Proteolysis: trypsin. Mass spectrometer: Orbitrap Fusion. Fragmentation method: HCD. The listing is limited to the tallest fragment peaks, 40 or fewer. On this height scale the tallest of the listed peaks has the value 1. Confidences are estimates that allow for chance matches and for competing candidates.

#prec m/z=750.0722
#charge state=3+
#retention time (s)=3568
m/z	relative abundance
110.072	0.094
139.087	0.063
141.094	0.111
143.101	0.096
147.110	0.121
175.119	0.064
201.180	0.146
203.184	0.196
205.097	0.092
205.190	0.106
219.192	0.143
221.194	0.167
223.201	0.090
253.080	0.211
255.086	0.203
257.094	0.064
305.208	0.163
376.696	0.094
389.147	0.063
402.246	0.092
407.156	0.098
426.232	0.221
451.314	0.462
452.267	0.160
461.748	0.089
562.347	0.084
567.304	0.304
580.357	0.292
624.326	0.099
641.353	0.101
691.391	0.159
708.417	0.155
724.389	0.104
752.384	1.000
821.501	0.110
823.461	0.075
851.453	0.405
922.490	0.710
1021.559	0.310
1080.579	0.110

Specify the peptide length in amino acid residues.
Peptide length = 15 residues.

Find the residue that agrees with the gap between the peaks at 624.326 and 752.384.
Difference 128.058, in line with glutamine (Q) (residue mass 128.059).

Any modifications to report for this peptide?
Yes. Modification(s): an iTRAQ 8-plex tag on the N-terminus and an iTRAQ 8-plex tag on K15.

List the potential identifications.
1. (+304.21)-FDGQVAVFGSDLQEK(+304.21) (99%)

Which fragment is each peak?
y1 (451.314), y2 (580.357), y3 (708.417), y4 (821.501), y7 (1080.579), b2 (567.304), b3 (624.326), b4 (752.384), b5 (851.453), b6 (922.490), b7 (1021.559), y2-H2O (562.347), y3-NH3 (691.391), y4-H2O++ (402.246), a4 (724.389), a5 (823.461), int. FG (205.097), int. FGSD (407.156)